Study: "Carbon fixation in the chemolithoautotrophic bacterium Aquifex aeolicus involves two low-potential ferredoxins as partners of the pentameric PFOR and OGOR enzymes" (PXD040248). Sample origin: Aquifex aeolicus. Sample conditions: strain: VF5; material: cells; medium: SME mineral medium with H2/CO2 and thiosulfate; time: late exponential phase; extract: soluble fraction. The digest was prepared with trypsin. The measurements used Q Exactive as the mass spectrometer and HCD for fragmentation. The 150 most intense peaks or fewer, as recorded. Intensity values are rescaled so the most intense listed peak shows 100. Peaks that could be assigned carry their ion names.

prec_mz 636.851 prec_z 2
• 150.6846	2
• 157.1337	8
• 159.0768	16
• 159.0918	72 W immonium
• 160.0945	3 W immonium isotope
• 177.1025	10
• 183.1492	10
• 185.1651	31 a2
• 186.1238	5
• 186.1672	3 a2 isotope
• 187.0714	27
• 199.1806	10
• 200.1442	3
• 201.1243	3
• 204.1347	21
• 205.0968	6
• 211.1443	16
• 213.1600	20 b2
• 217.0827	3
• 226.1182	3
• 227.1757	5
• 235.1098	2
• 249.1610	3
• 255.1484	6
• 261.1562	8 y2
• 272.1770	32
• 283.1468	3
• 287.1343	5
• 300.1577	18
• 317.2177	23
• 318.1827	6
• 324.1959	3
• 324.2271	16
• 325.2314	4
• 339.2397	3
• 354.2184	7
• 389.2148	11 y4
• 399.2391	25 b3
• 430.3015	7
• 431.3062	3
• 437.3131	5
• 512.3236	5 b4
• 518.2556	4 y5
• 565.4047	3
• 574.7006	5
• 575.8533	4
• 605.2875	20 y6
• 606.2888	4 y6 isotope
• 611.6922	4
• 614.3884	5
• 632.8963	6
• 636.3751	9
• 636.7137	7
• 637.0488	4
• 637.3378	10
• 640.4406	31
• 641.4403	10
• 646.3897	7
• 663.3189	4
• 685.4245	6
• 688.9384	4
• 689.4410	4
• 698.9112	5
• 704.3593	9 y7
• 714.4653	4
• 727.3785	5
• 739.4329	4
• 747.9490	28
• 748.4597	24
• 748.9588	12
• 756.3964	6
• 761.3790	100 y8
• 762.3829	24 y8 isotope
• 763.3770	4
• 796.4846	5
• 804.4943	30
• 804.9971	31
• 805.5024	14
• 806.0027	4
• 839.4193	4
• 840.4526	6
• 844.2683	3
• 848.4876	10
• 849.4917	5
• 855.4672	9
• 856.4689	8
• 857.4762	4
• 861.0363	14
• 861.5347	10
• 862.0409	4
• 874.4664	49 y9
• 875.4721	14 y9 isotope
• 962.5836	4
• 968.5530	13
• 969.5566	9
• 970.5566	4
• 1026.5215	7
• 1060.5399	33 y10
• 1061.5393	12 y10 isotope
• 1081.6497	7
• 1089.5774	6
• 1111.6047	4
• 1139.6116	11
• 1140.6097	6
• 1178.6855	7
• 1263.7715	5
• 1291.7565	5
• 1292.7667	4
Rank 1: VLWIGVSEGANK, 0.99
Modifications: none
Theoretical neutral mass: 1271.6874 Da
Neutral mass: 1271.687 Da
Probable second peptide in the scan: GEIIVDRENLKPIIIGK [z=3] - b2 187.0714, y2 204.1347, b3 300.1577, y3 317.2177, y4 430.3015, y6 640.4406, b9 1026.5215, b10 1139.6116